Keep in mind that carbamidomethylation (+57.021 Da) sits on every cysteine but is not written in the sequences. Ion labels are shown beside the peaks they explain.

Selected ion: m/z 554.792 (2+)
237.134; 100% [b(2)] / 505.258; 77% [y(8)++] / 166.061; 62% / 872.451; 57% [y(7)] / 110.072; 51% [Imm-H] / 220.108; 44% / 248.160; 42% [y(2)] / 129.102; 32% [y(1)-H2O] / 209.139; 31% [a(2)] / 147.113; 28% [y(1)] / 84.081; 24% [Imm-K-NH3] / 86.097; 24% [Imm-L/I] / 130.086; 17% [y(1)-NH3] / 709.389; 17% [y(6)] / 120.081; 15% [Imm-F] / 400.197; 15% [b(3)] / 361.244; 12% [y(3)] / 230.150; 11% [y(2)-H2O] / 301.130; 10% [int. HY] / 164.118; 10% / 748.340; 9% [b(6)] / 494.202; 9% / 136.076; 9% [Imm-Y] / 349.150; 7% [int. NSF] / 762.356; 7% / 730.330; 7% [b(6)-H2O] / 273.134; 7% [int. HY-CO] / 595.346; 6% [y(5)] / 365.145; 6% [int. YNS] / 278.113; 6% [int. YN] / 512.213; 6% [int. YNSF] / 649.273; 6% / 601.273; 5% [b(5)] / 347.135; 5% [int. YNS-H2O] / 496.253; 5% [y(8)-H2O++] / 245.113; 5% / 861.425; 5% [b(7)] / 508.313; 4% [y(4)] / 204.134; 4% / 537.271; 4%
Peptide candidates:
* VHYNSFITK - firm
Mods: none
Elemental formula: C52H77N13O14
Cleavages seen: 8 of 8
Source protein: Uncharacterized protein (PBR_1712, D8DV96)

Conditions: The material is from Segatella baroniae B14. Recorded for this sample: strain: B14; material: cells; medium: M2-B. Digestion of the proteins employed trypsin. Acquisition: HCD on Q Exactive HF.